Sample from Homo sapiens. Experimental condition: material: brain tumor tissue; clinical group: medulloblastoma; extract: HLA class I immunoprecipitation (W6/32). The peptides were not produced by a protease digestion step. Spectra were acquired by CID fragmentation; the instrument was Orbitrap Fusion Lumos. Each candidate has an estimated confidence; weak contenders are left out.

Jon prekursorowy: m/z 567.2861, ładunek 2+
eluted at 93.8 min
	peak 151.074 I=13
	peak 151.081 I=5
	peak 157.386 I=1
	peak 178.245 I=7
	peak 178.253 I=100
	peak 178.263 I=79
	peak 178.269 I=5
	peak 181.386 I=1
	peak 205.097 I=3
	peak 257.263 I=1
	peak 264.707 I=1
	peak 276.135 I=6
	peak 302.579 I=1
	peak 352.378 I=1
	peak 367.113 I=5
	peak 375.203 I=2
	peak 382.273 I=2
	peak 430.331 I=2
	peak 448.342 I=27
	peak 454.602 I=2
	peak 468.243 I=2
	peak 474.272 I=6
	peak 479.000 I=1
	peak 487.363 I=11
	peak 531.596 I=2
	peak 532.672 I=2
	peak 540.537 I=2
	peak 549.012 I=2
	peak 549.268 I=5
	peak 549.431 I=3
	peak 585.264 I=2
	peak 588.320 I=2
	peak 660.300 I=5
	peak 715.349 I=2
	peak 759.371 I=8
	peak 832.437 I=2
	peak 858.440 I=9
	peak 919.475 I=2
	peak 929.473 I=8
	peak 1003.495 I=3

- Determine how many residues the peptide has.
  10 residues long.

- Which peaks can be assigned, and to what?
  205.097 = y1, 276.135 = y2, 375.203 = y3, 474.272 = y4, 588.320 = y5, 832.437 = y7, 919.475 = y8, 660.300 = b6, 759.371 = b7, 858.440 = b8, 929.473 = b9

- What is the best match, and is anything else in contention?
  DVSPFNVVAW
Assignment confidence: near certain

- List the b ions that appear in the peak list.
  b6, b7, b8 and b9.

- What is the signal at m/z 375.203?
  The ion at m/z 375.203 is y3, corresponding to the last 3 residues (VAW), charge 1+.